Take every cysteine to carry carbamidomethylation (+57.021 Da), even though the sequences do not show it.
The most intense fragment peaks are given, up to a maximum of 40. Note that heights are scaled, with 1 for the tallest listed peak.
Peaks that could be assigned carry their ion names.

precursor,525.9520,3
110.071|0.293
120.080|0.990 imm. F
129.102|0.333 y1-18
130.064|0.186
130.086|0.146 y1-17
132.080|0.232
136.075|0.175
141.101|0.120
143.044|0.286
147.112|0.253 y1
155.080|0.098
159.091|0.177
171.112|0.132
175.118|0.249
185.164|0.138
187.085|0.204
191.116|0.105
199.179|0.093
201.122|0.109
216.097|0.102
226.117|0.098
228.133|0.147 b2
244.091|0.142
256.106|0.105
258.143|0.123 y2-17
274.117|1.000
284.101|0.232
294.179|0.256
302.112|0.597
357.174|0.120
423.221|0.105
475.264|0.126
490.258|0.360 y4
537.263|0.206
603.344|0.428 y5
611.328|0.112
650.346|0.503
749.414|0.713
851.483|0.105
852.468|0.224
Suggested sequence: LNQELDFILSQQK
Match confidence: 0.90
Other possibilities: n/a
Monoisotopic mass: 1574.8304 Da | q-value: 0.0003 | Source protein: Nuclear pore glycoprotein p62 (NUP62, A0A671YQY3) | Order taken from the database: L1-N2, Q3-I8, S10-Q12

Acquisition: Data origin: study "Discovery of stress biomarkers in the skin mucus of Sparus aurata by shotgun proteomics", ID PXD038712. The sample analysed here came from Sparus aurata. Sample details: material: skin mucus; treatment: repeated net-handling. The proteins underwent trypsin digestion. Instrument for these spectra: Q Exactive.